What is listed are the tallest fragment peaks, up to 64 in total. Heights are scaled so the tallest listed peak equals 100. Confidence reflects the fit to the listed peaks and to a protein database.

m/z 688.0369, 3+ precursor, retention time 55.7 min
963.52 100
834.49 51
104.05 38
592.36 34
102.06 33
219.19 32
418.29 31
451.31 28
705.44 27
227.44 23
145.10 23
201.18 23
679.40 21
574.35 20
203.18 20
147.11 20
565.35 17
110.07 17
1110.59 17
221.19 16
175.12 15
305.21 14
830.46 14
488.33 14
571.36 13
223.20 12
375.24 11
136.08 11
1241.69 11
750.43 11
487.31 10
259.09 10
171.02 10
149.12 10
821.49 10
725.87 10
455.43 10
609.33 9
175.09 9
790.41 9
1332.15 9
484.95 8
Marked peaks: 451.31 -> y1; 565.35 -> y2; 679.40 -> y3; 750.43 -> y4; 418.29 -> b1; 592.36 -> b3; 705.44 -> b4; 834.49 -> b5; 963.52 -> b6; 1110.59 -> b7; 487.31 -> b2-H2O; 574.35 -> b3-H2O; 259.09 -> internal-EE; 102.06 -> imm E; 104.05 -> imm M; 305.21 -> cleaved tag
Candidate: [+304.2054]-LSSLEEFMAANNK[+304.2054], probability 0.99
Formula: C76[13C]14H148N22[15N]2O28S | Mass error: -6.7 ppm | Share of listed intensity explained: 56% | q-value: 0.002 | Precursor neutral mass: 2061.089 Da

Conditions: Derived from Capra hircus. Recorded for this sample: strain: Anhui white goat; material: ovary; itraq mix: prepubertal and pubertal ovaries. The digestion used trypsin. Spectra from Q Exactive HF.